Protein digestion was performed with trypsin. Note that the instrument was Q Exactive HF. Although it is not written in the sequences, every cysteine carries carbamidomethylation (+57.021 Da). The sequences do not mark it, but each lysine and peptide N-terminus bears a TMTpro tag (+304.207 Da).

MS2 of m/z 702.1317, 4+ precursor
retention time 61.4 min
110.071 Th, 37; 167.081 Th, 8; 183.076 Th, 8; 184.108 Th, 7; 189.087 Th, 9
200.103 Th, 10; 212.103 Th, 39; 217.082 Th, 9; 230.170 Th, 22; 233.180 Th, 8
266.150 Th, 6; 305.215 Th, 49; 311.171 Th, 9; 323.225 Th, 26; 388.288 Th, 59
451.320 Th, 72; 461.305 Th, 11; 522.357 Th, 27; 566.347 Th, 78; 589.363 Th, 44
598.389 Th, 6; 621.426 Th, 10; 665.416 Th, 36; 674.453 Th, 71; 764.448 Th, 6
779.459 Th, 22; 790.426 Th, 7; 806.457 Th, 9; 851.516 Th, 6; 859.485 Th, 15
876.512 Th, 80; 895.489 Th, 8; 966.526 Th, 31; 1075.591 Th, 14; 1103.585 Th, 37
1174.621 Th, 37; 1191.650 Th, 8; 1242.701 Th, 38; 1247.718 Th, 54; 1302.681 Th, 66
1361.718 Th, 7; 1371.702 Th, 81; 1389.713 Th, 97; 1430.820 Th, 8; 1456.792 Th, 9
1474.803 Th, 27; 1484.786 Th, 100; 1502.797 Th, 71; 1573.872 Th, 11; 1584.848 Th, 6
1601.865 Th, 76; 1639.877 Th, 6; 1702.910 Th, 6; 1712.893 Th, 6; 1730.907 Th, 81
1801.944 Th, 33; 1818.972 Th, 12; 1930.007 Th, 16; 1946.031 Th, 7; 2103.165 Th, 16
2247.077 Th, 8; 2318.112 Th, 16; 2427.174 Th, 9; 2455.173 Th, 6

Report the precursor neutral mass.
The neutral mass is 2804.498 Da, from (m/z − 1.00728) × 4.

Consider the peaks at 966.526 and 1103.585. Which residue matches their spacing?
The separation is 137.059, consistent with histidine (H) at residue mass 137.059.

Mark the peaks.
y1 +K = 451.320, y2 +D = 566.347, y3 +V = 665.416, y4 +N = 779.459, y5 +P = 876.512, b5 = 764.448, b6 +M = 895.489, b7 +A = 966.526, b8 +H = 1103.585, b9 +A = 1174.621, b10 +Q = 1302.681, b11 +S = 1389.713, b12 +L = 1502.797, b13 +V = 1601.865, b14 +E = 1730.907, b15 +A = 1801.944, b16 +Q = 1930.007, y5-NH3 = 859.485, b11-H2O = 1371.702, b12-H2O = 1484.786, b13-NH3 = 1584.848, b14-H2O = 1712.893, a8 = 1075.591, a11 = 1361.718, a12 = 1474.803, a13 = 1573.872, a14 = 1702.910, internal-PN-CO = 184.108, internal-AQ = 200.103, internal-PN = 212.103, internal-PNV = 311.171, imm. H = 110.071, tag ion = 305.215

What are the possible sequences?
SSLATMAHAQSLVEAQPNVDK, 99%